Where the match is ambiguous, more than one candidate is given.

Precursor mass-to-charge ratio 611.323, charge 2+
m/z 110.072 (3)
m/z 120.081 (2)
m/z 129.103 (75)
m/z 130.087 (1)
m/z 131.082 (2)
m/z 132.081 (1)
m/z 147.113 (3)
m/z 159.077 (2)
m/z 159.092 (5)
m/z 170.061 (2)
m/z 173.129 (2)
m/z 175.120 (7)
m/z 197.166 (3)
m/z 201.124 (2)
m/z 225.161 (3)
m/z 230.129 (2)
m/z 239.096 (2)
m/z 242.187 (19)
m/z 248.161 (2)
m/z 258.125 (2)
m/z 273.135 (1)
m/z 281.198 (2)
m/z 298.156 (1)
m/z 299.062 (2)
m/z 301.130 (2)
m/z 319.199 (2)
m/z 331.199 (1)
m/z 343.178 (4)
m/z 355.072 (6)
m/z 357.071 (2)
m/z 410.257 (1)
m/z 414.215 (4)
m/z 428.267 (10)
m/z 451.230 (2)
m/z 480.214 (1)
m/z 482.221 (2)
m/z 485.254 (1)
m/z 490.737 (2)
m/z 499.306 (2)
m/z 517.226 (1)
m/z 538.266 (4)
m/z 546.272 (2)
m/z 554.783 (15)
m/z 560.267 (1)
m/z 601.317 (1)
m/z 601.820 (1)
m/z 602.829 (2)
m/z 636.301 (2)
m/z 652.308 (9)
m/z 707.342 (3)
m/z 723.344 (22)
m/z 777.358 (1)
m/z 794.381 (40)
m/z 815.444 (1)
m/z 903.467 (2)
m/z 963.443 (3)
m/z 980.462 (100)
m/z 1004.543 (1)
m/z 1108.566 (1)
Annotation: 175.120 = y1+ +R, 451.230 = y3+ +FE, 538.266 = y4+ +S, 652.308 = y5+ +N, 723.344 = y6+ +A, 794.381 = y7+ +A, 980.462 = y8+ +W, 490.737 = y8++, 1108.566 = y9+ +K, 554.783 = y9++, 242.187 = b2+ +LK, 428.267 = b3+ +W, 499.306 = b4+ +A, 777.358 = y7-NH3+, 963.443 = y8-NH3+, 482.221 = y8-NH3++, 546.272 = y9-NH3++, 225.161 = b2-NH3+, 410.257 = b3-H2O+, 230.129 = internal WA-CO, 258.125 = internal WA, 120.081 = Imm-F, 159.092 = Imm-W
Sequence: LKWAANSFER (0.99)
Modifications: none
Formula: C56H84N16O15
Explained intensity: 64%
Bond coverage: 8 of 9

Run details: The specimen is from Homo sapiens. The data were collected using HCD fragmentation.